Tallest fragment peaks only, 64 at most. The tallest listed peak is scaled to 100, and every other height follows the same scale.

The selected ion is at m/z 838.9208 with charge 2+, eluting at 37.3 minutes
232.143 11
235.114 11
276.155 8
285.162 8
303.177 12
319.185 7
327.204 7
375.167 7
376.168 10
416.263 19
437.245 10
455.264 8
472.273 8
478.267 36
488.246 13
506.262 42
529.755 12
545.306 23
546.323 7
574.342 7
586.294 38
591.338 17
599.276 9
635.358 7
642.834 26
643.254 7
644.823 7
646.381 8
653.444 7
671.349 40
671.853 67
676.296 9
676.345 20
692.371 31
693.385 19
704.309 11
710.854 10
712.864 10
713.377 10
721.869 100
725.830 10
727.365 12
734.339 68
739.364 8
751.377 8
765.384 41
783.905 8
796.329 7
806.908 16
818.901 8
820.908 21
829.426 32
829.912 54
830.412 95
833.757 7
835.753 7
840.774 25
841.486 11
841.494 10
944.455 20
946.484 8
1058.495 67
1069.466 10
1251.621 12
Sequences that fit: {"FSTGLLNDHFEIAGR": 0.50, "FSTGLLNDHFELAGR": 0.50}
Neutral mass: 1675.827 Da
Assignments (best match):
232.143 11 y2
235.114 11 unknown
276.155 8 unknown
285.162 8 unknown
303.177 12 y3
319.185 7 unknown
327.204 7 unknown
375.167 7 b4-H2O
376.168 10 unknown
416.263 19 y4
437.245 10 unknown
455.264 8 unknown
472.273 8 unknown
478.267 36 a5
488.246 13 b5-H2O
506.262 42 b5
529.755 12 y9++
545.306 23 y5
546.323 7 unknown
574.342 7 unknown
586.294 38 y10++
591.338 17 unknown
599.276 9 unknown
635.358 7 unknown
642.834 26 y11++
643.254 7 unknown
644.823 7 unknown
646.381 8 unknown
653.444 7 unknown
671.349 40 y12++
671.853 67 unknown
676.296 9 unknown
676.345 20 unknown
692.371 31 y6
693.385 19 unknown
704.309 11 unknown
710.854 10 unknown
712.864 10 y13-H2O++
713.377 10 unknown
721.869 100 y13++
725.830 10 unknown
727.365 12 unknown
734.339 68 unknown
739.364 8 unknown
751.377 8 unknown
765.384 41 y14++
783.905 8 unknown
796.329 7 unknown
806.908 16 unknown
818.901 8 unknown
820.908 21 unknown
829.426 32 y7
829.912 54 parent-H2O++
830.412 95 parent-NH3++
833.757 7 unknown
835.753 7 unknown
840.774 25 unknown
841.486 11 unknown
841.494 10 unknown
944.455 20 y8
946.484 8 unknown
1058.495 67 y9
1069.466 10 unknown
1251.621 12 unknown

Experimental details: Origin (species): Flavobacterium sp. F52. Experimental condition: material: whole cells; medium: minimal A medium with glucose. The proteins were cleaved with trypsin. Instrument: Orbitrap Fusion.